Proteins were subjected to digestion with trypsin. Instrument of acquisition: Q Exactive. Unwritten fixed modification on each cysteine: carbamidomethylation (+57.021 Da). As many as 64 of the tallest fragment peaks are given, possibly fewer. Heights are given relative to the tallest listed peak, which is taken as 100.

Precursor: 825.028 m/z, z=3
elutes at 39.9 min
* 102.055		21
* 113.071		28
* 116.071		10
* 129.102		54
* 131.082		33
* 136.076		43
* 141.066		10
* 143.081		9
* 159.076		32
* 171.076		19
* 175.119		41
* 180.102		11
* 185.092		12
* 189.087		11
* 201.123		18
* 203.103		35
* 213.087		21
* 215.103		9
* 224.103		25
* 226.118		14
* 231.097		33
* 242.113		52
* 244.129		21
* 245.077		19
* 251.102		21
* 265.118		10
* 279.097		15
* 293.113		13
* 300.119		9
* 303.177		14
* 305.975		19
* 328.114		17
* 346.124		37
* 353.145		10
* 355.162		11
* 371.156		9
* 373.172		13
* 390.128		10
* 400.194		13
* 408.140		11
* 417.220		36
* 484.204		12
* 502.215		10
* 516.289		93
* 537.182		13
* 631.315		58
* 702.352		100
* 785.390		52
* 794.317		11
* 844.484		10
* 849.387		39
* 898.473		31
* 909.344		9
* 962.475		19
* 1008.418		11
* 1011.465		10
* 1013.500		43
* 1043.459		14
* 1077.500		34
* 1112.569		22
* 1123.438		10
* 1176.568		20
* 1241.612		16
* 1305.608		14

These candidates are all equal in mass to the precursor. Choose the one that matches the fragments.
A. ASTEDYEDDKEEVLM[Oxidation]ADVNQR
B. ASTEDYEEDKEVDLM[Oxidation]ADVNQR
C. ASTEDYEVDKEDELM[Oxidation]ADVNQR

Which one? B, ASTEDYEEDKEVDLM[Oxidation]ADVNQR.

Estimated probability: 99%
Interpreted peaks:
mz,ion
102.055,imm. E
131.082,a2
136.076,imm. Y
141.066,b2-18
159.076,b2
171.076,int ST-18
175.119,y1
189.087,int ST
203.103,int TE-28
213.087,int TE-18
215.103,int VD
231.097,int TE
242.113,b3-18
244.129,int DK
245.077,int ED
251.102,int DY-28
265.118,int YE-28
279.097,int DY
293.113,int YE
303.177,y2
328.114,int TED-18
346.124,int TED
355.162,int EDK-18
371.156,b4-18
373.172,int EDK
390.128,int EDY-18
400.194,y3-17
408.140,int EDY
417.220,y3
502.215,int EEDK
516.289,y4
537.182,int EDYE
631.315,y5
702.352,y6
785.390,y7-64
849.387,y7
898.473,y8-64
962.475,y8
1013.500,y9-64
1077.500,y9
1112.569,y10-64
1176.568,y10
1241.612,y11-64
1305.608,y11